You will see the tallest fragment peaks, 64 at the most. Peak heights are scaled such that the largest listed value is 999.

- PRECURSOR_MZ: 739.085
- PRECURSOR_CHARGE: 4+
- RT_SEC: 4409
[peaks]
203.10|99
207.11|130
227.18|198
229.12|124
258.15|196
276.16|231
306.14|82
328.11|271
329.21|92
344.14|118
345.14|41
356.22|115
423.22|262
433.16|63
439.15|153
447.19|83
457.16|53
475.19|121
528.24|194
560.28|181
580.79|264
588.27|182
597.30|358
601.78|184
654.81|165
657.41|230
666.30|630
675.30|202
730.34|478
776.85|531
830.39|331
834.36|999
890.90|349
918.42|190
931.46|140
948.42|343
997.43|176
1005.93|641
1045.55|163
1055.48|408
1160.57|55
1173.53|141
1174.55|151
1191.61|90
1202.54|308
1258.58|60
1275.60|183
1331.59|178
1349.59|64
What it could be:
* IIEPDDFLDDLDDEDYEEDTPKRR (strong, 90%)
Modifications: none
Molecular formula: C126H189N31O51
Calculated monoisotopic mass: 2952.3149 Da
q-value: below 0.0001
Source protein: Zinc finger protein ubi-d4 (Dpf2, Q61103)
Protein positions: 157-180
Taxon: Mus musculus
Residues whose order the peaks leave open: P4-F7, D13-E14, Y16-D19, T20-R24
Assignments: {"y5": 657.41, "y5++": 329.21, "y9++": 597.30, "y10++": 654.81, "y12++": 776.85, "y13++": 834.36, "y14++": 890.90, "y15++": 948.42, "y16++": 1005.93, "b2": 227.18, "b3": 356.22, "b7": 830.39, "b10": 1173.53, "int(LD)": 229.12, "int(PDD)": 328.11, "int(LDD)": 344.14, "int(EPDD)": 457.16, "int(PDDF)": 475.19}

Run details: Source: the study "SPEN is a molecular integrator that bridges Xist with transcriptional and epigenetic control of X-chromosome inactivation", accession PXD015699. The material is from Mus musculus. The sample: material: nuclear extract; extract: GFP-trap immunoprecipitate. Proteolytic enzyme: trypsin. Acquired on Q Exactive HF-X with HCD.